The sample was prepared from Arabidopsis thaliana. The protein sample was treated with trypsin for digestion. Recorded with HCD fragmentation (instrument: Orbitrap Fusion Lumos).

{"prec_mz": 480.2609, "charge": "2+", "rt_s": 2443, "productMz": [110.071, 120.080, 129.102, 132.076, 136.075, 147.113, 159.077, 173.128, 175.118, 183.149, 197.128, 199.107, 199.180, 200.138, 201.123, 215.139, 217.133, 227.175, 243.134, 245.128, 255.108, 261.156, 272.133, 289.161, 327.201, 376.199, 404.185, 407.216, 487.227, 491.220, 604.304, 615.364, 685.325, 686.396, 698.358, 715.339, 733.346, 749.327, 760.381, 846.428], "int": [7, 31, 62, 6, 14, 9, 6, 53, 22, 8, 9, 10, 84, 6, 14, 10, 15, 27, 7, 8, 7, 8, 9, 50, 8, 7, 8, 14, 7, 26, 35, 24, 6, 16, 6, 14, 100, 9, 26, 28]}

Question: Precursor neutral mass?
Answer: 958.507 Da, where the mass equals 2 times (m/z − 1.00728).

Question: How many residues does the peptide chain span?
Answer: Number of residues: 8.

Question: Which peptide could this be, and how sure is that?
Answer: IIEISDNR
Match confidence: secure, 99%
Other possibilities: none in contention

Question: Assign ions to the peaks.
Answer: int. IS-CO at 173.13, y1 at 175.12, a2 at 199.18, int. IS at 201.12, int. IE-CO at 215.14, b2 at 227.18, int. IE at 243.13, y2-NH3 at 272.13, y2 at 289.16, y3 at 404.19, y4 at 491.22, y5 at 604.30, y6-H2O at 715.34, y6 at 733.35, y7 at 846.43

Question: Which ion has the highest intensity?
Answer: The m/z 733.346 peak is y6, meaning the last 6 residues (EISDNR), charge 1+.

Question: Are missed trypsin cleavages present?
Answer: The peptide contains none.

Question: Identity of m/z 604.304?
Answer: The signal at m/z 604.304 is annotated y5: the last 5 residues (ISDNR), charge 1+.